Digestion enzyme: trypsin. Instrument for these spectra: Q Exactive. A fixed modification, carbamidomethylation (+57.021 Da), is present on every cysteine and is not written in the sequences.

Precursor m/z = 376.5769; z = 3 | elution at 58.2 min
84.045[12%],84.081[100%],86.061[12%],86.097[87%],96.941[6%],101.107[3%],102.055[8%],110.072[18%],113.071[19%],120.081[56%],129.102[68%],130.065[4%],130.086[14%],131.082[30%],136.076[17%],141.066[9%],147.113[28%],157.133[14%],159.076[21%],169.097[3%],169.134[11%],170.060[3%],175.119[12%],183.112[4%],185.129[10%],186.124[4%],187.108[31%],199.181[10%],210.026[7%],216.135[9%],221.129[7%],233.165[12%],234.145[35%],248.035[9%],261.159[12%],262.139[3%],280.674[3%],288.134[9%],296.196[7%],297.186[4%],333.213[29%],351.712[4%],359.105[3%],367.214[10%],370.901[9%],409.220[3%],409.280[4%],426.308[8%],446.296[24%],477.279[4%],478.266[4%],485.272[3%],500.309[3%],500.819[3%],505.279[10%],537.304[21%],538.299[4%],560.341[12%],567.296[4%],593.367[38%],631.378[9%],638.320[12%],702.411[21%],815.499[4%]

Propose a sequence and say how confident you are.
1. KALIAAGKLDK	high, 99%

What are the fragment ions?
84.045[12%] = none,84.081[100%] = immonium K-NH3,86.061[12%] = none,86.097[87%] = immonium L/I,96.941[6%] = none,101.107[3%] = a1,102.055[8%] = none,110.072[18%] = none,113.071[19%] = none,120.081[56%] = none,129.102[68%] = y1-H2O,130.065[4%] = none,130.086[14%] = y1-NH3,131.082[30%] = none,136.076[17%] = none,141.066[9%] = none,147.113[28%] = y1,157.133[14%] = none,159.076[21%] = none,169.097[3%] = none,169.134[11%] = none,170.060[3%] = none,175.119[12%] = none,183.112[4%] = b2-NH3,185.129[10%] = none,186.124[4%] = none,187.108[31%] = none,199.181[10%] = none,210.026[7%] = none,216.135[9%] = none,221.129[7%] = none,233.165[12%] = none,234.145[35%] = none,248.035[9%] = none,261.159[12%] = none,262.139[3%] = y2,280.674[3%] = y5++,288.134[9%] = none,296.196[7%] = b3-NH3,297.186[4%] = none,333.213[29%] = none,351.712[4%] = y7++,359.105[3%] = none,367.214[10%] = none,370.901[9%] = prec-NH3+++,409.220[3%] = none,409.280[4%] = b4-NH3,426.308[8%] = b4,446.296[24%] = none,477.279[4%] = none,478.266[4%] = none,485.272[3%] = none,500.309[3%] = y10++,500.819[3%] = none,505.279[10%] = none,537.304[21%] = none,538.299[4%] = none,560.341[12%] = y5,567.296[4%] = none,593.367[38%] = none,631.378[9%] = y6,638.320[12%] = none,702.411[21%] = y7,815.499[4%] = y8

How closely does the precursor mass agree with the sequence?
From the calculated m/z, 376.5764, an error of +1.3 ppm follows.

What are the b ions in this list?
b4.